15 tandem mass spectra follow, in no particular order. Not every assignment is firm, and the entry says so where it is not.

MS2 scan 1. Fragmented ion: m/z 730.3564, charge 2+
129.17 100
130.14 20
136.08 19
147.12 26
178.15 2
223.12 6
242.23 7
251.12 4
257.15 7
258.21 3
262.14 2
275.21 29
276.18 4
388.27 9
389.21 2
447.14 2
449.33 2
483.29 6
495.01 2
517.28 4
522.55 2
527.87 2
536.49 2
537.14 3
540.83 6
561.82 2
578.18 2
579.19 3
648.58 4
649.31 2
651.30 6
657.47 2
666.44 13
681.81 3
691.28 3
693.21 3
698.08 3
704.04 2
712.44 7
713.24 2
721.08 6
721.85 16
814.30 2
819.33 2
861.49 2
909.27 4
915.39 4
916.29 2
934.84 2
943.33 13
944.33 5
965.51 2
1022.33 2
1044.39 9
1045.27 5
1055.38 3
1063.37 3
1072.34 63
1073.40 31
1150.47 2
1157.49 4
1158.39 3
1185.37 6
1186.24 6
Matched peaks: y1-H2O (129.17), imm Y (136.08), y1 (147.12), b2 (242.23), y2-H2O (257.15), y2 (275.21), y3 (388.27), y3 13C (389.21), y10++ (666.44), b7 (909.27), a8 (1044.39), b8-NH3 (1055.38), b8 (1072.34), b8 13C (1073.40), a9 (1157.49), b9 (1185.37), b9 13C (1186.24)
Possible identities:
- QLT(ph)EEN(deam)IYLKK, 0.60
- Q(deam)LT(ph)EENIYLKK, 0.35
The fragments leave the site open.

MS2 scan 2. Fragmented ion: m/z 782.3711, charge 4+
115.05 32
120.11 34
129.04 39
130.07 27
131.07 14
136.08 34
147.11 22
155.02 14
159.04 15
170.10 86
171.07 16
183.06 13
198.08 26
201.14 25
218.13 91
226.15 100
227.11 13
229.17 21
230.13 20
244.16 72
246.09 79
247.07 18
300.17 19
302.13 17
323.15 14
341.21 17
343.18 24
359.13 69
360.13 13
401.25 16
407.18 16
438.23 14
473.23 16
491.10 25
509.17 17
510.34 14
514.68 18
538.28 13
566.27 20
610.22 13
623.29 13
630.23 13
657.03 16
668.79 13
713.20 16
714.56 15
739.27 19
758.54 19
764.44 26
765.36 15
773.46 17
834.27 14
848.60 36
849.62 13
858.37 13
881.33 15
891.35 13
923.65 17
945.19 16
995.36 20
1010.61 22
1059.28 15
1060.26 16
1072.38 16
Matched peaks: nothing assigned
Possible identities: no peptide assigned

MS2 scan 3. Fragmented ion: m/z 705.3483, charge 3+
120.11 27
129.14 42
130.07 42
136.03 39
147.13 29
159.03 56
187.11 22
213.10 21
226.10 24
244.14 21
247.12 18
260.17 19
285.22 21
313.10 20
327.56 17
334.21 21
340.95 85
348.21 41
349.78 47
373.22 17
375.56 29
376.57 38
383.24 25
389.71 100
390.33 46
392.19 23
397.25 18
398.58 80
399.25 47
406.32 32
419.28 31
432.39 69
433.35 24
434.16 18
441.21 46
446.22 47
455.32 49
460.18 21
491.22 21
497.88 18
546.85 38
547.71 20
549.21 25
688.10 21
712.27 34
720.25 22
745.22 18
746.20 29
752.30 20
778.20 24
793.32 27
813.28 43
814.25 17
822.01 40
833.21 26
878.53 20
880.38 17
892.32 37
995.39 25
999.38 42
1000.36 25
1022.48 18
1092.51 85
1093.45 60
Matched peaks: imm F (120.11), a1 or y1-H2O (129.14), imm Y (136.03), y1 (147.13), y3++ (187.11), b2-H2O (226.10), b2 (244.14), y2 (260.17), b3-H3PO4 (313.10), b5++ (348.21), b6-H3PO4++ (349.78), y3 (373.22), a3 (383.24), b6++ (398.58), b7-H3PO4++ (406.32), b7++ or b11+++ (455.32), b4-H3PO4 (460.18), y9++ (546.85), y6 (752.30), y7 (880.38), y8 (995.39), b8 (1022.48), y9 (1092.51), y9 13C (1093.45)
Possible identities:
- RSS(ph)FHTIIPDQSYELIK, 0.65
- RS(ph)SFHTIIPDQSYELIK, 0.30
The fragments leave the site open.

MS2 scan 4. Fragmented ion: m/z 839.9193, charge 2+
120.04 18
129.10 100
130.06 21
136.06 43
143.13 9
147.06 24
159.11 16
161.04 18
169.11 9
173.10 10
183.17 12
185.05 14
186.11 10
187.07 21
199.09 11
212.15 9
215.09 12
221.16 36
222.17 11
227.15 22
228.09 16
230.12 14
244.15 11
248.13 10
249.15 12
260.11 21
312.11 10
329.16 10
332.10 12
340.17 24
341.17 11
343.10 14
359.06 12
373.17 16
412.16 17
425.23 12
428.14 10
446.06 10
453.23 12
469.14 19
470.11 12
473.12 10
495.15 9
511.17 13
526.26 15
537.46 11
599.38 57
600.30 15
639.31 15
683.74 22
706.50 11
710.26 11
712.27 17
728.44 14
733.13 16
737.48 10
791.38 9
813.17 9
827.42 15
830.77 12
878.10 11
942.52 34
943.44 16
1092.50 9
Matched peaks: y1-H2O (129.10), y1 (147.06), a2 (187.07), b2 (215.09), y2 (260.11), b3 (343.10), y3 (373.17), b4-H3PO4 (412.16), b5-H3PO4 (526.26), y5 (599.38), y5 13C (600.30), b6-H3PO4 (639.31), y6 (728.44), y7 (827.42), precursor-H2O++ (830.77), y8 (942.52), y8 13C (943.44)
Possible identities:
- DVKS(ph)NIDVEPEILK, 0.99

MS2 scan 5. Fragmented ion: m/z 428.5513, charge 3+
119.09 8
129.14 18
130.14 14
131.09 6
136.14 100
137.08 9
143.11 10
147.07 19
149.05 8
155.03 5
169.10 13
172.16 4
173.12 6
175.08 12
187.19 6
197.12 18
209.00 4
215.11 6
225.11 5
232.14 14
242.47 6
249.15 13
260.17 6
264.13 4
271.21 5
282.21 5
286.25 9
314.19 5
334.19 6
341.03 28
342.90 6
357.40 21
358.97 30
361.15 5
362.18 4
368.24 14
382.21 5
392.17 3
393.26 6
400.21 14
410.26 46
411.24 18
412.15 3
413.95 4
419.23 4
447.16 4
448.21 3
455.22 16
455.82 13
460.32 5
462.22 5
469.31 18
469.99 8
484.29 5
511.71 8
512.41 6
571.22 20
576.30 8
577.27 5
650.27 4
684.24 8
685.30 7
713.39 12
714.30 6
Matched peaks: y1-H2O (129.14), imm Y (136.14), y1 (147.07), a2 (249.15), y2 (260.17), y6++ (357.40), y3 (361.15), y8-H3PO4++ (455.22), b4 (571.22), y5 (576.30), y6 (713.39), y6 13C (714.30)
Possible identities:
- YLT(ph)IHNTTLK, 0.95

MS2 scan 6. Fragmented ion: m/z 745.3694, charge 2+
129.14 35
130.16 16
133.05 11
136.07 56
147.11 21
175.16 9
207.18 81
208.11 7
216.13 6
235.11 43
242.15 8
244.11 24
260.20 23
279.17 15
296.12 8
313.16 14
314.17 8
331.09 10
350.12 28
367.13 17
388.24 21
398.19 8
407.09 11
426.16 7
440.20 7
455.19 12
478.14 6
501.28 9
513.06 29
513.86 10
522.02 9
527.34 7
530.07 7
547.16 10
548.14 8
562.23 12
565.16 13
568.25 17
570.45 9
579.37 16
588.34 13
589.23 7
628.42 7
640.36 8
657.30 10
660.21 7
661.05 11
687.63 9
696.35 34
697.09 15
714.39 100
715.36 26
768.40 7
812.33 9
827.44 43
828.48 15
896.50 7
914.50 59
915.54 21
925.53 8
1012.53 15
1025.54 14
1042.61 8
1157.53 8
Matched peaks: y1-H2O (129.14), imm Y (136.07), y1 (147.11), a2 (207.18), b2 (235.11), y2-H2O (242.15), y2 (260.20), b3 (350.12), y3 (388.24), b4 (478.14), y4 (501.28), y10-H3PO4++ (522.02), b5-H2O (547.16), b5 (565.16), y11-H3PO4++ (579.37), y5 (588.34), y5 13C (589.23), y11++ (628.42), b6-H2O (660.21), y12-H3PO4++ (661.05), precursor-H3PO4++ (696.35), y7-H3PO4 (714.39), y7-H3PO4 13C (715.36), y7 (812.33), y8-H3PO4 (827.44), y8-H3PO4 13C (828.48), y9-H3PO4 (914.50), y9-H3PO4 13C (915.54), y8 (925.53), y9 (1012.53), y10-H3PO4 (1042.61)
Possible identities:
- AYDQSIGS(ph)SLKIK, 0.90
- AYDQSIGSS(ph)LKIK, 0.10
The fragments leave the site open.

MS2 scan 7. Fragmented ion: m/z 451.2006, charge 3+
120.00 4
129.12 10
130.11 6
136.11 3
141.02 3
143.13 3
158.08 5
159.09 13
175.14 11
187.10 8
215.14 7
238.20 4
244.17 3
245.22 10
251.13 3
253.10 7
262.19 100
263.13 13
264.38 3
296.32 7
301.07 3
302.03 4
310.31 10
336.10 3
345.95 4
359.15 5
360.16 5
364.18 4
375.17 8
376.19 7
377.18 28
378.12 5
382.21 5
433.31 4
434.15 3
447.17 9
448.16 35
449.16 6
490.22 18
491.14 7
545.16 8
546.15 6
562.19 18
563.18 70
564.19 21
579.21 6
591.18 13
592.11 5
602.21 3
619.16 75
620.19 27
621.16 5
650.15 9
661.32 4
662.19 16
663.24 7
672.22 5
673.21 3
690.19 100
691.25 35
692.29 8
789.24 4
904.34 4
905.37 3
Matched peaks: y1-H2O (129.12), y2-H2O (244.17), y2-NH3 (245.22), y2 (262.19), y3-H2O (359.15), y3 (377.18), y3 13C (378.12), b3 (448.16), y5 (563.18), y5 13C (564.19), b6 (789.24)
Possible identities:
- T(ph)EHVKNSVN(deam)DK, 0.85
- something unlisted, 0.15

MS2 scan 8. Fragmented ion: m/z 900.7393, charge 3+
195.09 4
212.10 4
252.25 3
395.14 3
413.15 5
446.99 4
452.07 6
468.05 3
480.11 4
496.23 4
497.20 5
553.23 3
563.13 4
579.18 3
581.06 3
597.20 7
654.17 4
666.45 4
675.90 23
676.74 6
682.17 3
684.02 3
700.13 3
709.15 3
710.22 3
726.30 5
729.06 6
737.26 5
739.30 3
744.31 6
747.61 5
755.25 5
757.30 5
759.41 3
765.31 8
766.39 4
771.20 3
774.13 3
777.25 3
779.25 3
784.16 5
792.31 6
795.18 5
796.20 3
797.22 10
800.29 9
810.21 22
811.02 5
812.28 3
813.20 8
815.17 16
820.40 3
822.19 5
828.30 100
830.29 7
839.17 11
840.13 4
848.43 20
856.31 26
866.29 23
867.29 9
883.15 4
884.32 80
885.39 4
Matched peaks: nothing assigned
Possible identities: none found

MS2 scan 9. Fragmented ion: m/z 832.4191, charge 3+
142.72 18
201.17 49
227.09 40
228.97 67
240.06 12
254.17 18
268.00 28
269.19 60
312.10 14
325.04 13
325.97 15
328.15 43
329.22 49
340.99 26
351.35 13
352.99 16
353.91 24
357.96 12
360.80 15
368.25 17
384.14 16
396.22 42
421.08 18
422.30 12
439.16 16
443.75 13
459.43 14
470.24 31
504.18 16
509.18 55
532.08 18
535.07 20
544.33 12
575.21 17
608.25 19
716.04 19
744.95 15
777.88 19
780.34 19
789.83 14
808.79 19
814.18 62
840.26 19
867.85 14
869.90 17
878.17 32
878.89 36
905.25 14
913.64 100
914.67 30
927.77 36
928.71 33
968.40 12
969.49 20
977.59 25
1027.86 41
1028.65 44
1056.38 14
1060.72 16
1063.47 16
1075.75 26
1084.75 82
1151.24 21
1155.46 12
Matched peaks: nothing assigned
Possible identities: no confident match

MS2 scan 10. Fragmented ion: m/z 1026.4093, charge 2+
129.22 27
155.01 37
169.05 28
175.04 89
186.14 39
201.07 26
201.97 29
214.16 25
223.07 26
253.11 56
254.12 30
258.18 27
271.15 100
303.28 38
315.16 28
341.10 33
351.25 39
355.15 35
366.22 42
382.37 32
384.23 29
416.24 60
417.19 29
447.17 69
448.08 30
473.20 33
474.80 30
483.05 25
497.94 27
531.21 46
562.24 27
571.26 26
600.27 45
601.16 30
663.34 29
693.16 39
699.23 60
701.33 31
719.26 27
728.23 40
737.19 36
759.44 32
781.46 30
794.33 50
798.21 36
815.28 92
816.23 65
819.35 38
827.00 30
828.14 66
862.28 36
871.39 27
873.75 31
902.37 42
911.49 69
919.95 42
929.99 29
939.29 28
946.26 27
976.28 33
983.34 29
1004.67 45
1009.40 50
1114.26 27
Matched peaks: y1 (175.04), b2 (201.97), b3-H3PO4 (271.15), y2 (303.28), a3 (341.10), b4-H3PO4 (384.23), y3 (416.24), y4 (531.21), y5-H3PO4 (600.27), y11++ (693.16), y6-H3PO4 (728.23), b7 (781.46), y7-H3PO4 (815.28), b16++ (939.29)
Possible identities:
- NSS(ph)IANNQDDSKS(ph)DIQR, 0.50
- NSSIANNQDDS(ph)KS(ph)DIQR, 0.30
- NSS(ph)IANNQDDS(ph)KSDIQR, 0.15
The fragments leave the site open.

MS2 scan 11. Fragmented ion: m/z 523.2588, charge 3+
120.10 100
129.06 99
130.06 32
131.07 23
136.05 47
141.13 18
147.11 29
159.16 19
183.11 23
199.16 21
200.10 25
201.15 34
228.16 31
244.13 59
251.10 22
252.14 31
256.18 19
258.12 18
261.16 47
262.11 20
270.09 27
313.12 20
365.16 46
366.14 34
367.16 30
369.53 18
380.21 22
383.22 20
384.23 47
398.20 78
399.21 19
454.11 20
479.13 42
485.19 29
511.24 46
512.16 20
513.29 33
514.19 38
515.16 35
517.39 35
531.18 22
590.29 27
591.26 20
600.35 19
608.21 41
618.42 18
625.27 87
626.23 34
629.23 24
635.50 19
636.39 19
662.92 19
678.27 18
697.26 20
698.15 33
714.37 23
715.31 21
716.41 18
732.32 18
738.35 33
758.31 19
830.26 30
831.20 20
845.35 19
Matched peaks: imm F (120.10), y1-H2O (129.06), y1 (147.11), y4++ (256.18), y2 (261.16), b3 (383.22), b4-H3PO4 (384.23), y3 (398.20), y3 13C (399.21), a4 (454.11), y4 (511.24), y4 13C (512.16), precursor-H2O+++ (517.39), b5-H3PO4 (531.18), y5 (625.27), y5 13C (626.23), b5 (629.23), b7-H3PO4 (732.32), y6 (738.35), b7 (830.26), b7 13C (831.20), b8-H3PO4 (845.35)
Possible identities:
- KS(ph)SVFSNLNIHNK, 0.65
- KSS(ph)VFSNLNIHNK, 0.35
The fragments leave the site open.

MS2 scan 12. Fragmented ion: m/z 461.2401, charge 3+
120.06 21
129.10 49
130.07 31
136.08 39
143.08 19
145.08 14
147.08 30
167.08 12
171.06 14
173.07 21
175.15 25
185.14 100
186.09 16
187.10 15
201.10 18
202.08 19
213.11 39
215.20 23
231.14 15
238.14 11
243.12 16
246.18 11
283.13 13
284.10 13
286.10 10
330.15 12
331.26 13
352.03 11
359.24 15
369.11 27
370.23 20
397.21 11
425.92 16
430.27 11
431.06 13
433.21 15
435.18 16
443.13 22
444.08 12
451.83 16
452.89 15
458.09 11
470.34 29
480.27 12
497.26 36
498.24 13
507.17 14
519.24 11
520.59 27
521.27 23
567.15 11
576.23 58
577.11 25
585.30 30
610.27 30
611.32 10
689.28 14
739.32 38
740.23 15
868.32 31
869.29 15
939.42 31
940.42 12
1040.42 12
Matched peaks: nothing assigned
Possible identities: unidentified

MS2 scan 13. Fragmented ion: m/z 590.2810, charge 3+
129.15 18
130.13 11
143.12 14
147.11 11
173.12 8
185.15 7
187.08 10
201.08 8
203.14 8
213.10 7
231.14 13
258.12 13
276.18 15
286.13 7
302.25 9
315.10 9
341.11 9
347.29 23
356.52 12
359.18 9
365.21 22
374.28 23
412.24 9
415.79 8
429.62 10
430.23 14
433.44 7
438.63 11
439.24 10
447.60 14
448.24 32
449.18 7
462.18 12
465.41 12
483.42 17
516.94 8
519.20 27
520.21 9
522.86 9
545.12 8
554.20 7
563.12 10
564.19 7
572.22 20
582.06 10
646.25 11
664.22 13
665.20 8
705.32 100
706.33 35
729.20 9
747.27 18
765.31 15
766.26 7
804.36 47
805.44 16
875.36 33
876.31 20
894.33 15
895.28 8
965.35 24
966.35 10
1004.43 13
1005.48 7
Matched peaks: nothing assigned
Possible identities: not identified

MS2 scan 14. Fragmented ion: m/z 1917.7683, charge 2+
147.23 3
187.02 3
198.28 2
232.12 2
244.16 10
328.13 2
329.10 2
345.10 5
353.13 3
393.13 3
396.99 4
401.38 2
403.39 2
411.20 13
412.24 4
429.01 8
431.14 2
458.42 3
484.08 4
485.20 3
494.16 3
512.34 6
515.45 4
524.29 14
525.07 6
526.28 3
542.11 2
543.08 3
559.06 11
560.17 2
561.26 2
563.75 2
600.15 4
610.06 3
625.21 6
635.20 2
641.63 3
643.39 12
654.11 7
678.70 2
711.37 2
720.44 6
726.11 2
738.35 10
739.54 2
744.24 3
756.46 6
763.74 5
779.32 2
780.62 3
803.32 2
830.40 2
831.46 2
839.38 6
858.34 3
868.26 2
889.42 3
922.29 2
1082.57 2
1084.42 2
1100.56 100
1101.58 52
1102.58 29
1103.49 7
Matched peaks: nothing assigned
Possible identities: not identified

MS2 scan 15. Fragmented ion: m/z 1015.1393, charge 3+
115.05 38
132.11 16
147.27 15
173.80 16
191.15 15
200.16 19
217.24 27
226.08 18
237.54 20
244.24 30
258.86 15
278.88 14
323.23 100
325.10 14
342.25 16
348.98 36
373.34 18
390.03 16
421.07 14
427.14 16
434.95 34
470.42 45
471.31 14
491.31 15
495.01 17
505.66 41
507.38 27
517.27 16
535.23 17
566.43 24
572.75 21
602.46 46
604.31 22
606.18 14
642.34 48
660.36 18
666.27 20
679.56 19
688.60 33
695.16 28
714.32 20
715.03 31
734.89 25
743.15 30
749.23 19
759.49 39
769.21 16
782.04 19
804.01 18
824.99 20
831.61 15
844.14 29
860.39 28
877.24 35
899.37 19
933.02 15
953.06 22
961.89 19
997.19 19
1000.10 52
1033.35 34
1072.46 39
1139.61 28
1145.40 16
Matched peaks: nothing assigned
Possible identities: not identified

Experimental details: The sample was prepared from Plasmodium berghei anka. Fragment m/z values are accurate only to about 0.5.